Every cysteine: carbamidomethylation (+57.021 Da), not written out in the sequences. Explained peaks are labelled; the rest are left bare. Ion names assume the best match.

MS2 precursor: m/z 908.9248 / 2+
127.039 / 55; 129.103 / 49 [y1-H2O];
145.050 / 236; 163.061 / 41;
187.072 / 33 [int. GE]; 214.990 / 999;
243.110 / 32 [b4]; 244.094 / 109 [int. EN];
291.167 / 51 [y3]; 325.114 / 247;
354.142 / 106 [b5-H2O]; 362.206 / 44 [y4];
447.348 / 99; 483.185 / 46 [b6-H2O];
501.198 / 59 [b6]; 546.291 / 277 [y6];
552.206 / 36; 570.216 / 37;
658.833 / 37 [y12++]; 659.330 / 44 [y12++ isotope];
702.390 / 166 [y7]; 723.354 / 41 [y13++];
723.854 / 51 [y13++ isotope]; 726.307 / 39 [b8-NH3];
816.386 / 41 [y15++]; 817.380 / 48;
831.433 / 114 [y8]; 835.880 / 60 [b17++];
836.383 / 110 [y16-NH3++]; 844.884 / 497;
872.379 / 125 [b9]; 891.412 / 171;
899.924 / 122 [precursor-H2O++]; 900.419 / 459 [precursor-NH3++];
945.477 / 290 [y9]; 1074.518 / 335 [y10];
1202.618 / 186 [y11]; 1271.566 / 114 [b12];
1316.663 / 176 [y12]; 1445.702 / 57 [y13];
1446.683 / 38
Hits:
1. GAGGEENKENERPSAGSK (secure)
PTMs: none
Molecular formula: C71H117N25O31
Theoretical neutral mass: 1815.8347 Da
Precursor mass error: +0.2 ppm
Matched intensity: 57%
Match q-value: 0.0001
Protein's organism: Homo sapiens
Order taken from the database: G1-G3, P13-S14, G16-S17

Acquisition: Sample details: material: SDS-PAGE gel band of immunoprecipitate; treatment: immunoprecipitation with monoclonal antibody; extract: antibody pull-down, in-gel digest. Protease used: trypsin. Fragmented by HCD.